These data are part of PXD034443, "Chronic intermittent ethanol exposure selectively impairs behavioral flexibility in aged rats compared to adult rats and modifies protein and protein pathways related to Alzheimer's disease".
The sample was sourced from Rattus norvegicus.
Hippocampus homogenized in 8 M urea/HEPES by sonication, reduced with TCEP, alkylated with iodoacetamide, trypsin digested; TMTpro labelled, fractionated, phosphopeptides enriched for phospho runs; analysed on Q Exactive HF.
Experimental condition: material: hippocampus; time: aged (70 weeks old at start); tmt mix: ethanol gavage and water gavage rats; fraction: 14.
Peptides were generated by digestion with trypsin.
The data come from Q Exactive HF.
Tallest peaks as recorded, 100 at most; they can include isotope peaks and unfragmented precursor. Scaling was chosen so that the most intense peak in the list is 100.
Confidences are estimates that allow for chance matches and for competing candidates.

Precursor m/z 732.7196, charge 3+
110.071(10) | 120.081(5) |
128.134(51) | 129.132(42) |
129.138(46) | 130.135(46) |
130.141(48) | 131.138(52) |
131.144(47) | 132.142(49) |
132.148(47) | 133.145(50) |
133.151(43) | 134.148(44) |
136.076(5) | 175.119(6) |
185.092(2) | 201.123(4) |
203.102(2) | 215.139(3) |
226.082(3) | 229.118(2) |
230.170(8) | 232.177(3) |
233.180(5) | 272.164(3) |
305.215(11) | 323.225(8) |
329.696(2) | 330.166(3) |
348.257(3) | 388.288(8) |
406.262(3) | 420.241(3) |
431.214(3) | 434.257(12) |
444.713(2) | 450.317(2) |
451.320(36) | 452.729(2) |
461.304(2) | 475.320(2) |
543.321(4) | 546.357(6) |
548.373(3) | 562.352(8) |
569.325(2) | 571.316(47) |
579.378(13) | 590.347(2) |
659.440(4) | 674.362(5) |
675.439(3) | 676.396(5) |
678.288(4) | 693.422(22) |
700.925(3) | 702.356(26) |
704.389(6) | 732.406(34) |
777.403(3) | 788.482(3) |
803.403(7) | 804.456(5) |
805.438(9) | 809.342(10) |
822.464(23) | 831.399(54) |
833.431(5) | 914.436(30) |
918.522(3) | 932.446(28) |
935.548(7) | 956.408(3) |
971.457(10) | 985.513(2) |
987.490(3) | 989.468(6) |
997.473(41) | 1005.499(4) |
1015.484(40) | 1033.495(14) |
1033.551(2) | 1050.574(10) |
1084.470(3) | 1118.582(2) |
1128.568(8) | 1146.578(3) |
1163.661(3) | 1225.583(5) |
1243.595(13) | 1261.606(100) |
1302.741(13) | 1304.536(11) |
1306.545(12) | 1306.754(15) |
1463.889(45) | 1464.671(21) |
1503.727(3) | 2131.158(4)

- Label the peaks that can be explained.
  110.07 immonium H | 128.13 reporter | 129.13 reporter | 129.14 reporter | 130.14 reporter | 130.14 reporter | 131.14 reporter | 131.14 reporter | 132.14 reporter | 132.15 reporter | 133.15 reporter | 133.15 reporter | 134.15 reporter | 185.09 TT-H2O internal | 201.12 LD-CO internal | 203.10 TT internal | 215.14 TL internal | 229.12 LD internal | 305.22 intact tag | 330.17 TLD internal | 406.26 a1 | 431.21 TTLD internal | 434.26 b1 | 451.32 y1 | 543.32 a2 | 562.35 y2-NH3 | 571.32 b2 | 579.38 y2 | 674.36 a3 | 676.40 y3-NH3 | 693.42 y3 | 702.36 b3 | 803.40 a4 | 804.46 y4-H2O | 805.44 y4-NH3 | 822.46 y4 | 831.40 b4 | 914.44 b5-H2O | 918.52 y5-NH3 | 932.45 b5 | 935.55 y5 | 1005.50 a6 | 1015.48 b6-H2O | 1033.50 b6 | 1033.55 y6-NH3 | 1050.57 y6 | 1118.58 a7 | 1128.57 b7-H2O | 1146.58 b7 | 1163.66 y7 | 1243.60 b8-H2O | 1261.61 b8 | 1503.73 b10

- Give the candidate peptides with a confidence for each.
  [TMTpro]-EHMETTLDIENQK[TMTpro] [0.99]

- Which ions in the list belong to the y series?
  y1, y2, y3, y4, y5, y6 and y7.